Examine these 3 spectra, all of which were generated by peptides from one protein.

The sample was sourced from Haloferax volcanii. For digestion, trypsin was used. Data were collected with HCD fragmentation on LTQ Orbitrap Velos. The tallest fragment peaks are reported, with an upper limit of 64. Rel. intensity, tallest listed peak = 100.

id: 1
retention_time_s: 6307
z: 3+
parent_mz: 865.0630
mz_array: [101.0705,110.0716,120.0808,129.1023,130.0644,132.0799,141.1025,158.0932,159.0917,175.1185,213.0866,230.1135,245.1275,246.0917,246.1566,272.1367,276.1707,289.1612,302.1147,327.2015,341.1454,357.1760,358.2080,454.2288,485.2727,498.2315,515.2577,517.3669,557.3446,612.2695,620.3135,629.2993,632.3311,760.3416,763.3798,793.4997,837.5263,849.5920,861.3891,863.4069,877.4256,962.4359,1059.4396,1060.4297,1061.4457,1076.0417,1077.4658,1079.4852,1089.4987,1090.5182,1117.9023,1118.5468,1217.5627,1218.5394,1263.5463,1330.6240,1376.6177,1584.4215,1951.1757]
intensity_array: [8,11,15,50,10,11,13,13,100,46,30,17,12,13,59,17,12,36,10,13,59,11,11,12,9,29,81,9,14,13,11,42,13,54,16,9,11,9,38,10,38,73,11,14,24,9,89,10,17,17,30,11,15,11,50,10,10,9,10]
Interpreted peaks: 101.0705 -> Imm-Q | 120.0808 -> Imm-F | 158.0932 -> y1-NH3 | 159.0917 -> Imm-W | 175.1185 -> y1 | 213.0866 -> internal PD | 246.0917 -> internal MN | 272.1367 -> y2-NH3 | 276.1707 -> b2 | 289.1612 -> y2 | 302.1147 -> internal WD | 341.1454 -> internal PDQ | 357.1760 -> internal DQL | 454.2288 -> internal PDQL | 498.2315 -> y4-NH3 | 515.2577 -> y4 | 612.2695 -> y5-NH3 | 629.2993 -> y5 | 632.3311 -> b6 | 760.3416 -> y6 | 763.3798 -> b7 | 861.3891 -> y7 | 877.4256 -> b8 | 962.4359 -> y8 | 1059.4396 -> y9-H2O | 1060.4297 -> y9-NH3 | 1077.4658 -> y9 | 1079.4852 -> b19-H2O 2+ | 1089.4987 -> b10 | 1217.5627 -> b11 | 1263.5463 -> y10 | 1376.6177 -> y11
Top hit: FKGLGEMNPDQLWDTTMNPENR, 0.98

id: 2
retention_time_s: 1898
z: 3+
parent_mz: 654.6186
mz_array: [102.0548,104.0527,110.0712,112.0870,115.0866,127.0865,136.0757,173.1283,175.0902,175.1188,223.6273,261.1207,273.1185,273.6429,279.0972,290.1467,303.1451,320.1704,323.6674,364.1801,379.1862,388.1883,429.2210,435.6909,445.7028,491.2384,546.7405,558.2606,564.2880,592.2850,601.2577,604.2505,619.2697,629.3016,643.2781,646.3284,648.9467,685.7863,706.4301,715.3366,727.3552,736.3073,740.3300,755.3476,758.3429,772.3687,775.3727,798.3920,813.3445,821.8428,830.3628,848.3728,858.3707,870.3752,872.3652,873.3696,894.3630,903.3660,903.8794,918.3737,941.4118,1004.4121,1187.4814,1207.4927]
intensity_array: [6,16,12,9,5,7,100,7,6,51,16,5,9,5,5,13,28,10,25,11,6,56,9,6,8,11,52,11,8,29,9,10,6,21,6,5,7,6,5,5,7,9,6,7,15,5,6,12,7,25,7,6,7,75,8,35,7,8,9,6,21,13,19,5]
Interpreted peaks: 102.0548 -> Imm-E | 104.0527 -> Imm-M | 112.0870 -> Imm-R-NH3 | 136.0757 -> Imm-Y | 175.1188 -> y1 | 223.6273 -> y3 2+ | 273.1185 -> y2-NH3 | 279.0972 -> internal YD | 290.1467 -> y2 | 303.1451 -> b2-NH3 | 320.1704 -> b2 | 323.6674 -> y5 2+ | 379.1862 -> y6-H2O 2+ | 388.1883 -> y6 2+ | 429.2210 -> y3-NH3 | 435.6909 -> b7 2+ | 445.7028 -> y7 2+ | 491.2384 -> b4 | 546.7405 -> y9 2+ | 558.2606 -> y4-NH3 | 564.2880 -> a5 | 592.2850 -> b5 | 604.2505 -> y10 2+ | 629.3016 -> y5-NH3 | 646.3284 -> y5 | 648.9467 -> p-NH3 3+ | 685.7863 -> y11 2+ | 727.3552 -> a6 | 736.3073 -> y12 2+ | 755.3476 -> b6 | 758.3429 -> y6-NH3 | 775.3727 -> y6 | 821.8428 -> y14 2+ | 870.3752 -> b7 | 873.3696 -> y7-NH3 | 894.3630 -> b15 2+ | 941.4118 -> b8 | 1004.4121 -> y8-NH3 | 1187.4814 -> b10 | 1207.4927 -> y10
Top hit: YRGNTYDAMDEAERDR, 0.99

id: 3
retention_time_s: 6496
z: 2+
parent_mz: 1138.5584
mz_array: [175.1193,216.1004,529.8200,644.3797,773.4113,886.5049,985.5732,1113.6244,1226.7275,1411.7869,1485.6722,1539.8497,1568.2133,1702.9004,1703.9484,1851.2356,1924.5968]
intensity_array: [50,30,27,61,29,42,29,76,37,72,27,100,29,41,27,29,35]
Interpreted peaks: 175.1193 -> y1 | 216.1004 -> b2 | 644.3797 -> y6 | 773.4113 -> y7 | 886.5049 -> y8 | 985.5732 -> y9 | 1113.6244 -> y10 | 1226.7275 -> y11 | 1411.7869 -> y13 | 1485.6722 -> b14-H2O | 1539.8497 -> y15 | 1702.9004 -> y16
Top hit: SQDNEYGAGQIQVLEGLEAVR, 0.99

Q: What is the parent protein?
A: DNA gyrase subunit B (gyrB, D4GZ01).

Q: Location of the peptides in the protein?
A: SQDNEYGAGQIQVLEGLEAVR (2-22), YRGNTYDAMDEAERDR (543-558), FKGLGEMNPDQLWDTTMNPENR (574-595).

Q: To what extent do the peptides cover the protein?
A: The coverage comes to 59 of 639 residues, or 9%.